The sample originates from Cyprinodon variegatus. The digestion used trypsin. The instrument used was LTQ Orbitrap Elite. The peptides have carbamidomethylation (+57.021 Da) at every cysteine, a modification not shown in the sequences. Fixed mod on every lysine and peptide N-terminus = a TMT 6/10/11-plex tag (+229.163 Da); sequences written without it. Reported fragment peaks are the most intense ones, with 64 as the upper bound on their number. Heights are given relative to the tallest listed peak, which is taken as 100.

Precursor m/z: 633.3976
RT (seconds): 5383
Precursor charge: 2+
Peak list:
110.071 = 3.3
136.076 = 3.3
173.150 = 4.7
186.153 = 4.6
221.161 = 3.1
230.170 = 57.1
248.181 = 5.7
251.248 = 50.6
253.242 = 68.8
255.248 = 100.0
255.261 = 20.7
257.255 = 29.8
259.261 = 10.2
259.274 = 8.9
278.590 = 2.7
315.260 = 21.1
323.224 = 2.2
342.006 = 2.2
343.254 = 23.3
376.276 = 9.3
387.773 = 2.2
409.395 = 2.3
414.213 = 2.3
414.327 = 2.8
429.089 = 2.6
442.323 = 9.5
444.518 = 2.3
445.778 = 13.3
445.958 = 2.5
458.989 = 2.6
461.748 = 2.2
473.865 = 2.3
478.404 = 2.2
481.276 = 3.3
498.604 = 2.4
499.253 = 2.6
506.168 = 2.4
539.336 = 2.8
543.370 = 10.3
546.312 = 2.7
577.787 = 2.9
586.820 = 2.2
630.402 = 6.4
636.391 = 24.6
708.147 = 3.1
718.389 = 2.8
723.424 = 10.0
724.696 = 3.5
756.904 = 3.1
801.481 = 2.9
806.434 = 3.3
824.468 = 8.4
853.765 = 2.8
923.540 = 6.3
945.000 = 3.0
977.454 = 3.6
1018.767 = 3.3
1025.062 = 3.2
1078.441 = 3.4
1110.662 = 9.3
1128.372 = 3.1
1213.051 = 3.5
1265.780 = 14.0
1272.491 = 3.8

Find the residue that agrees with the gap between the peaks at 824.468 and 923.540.
Gap 99.072: valine (V), residue mass 99.068.

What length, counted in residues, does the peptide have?
Length: 7 residues.

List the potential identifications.
IVTSPYK, probability 99%

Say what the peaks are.
136.076,Y immonium
230.170,tag ion
315.260,a1
343.254,b1
376.276,y1
414.327,a2
442.323,b2
539.336,y2
543.370,b3
630.402,b4
636.391,y3
723.424,y4
824.468,y5
923.540,y6
1265.780,parent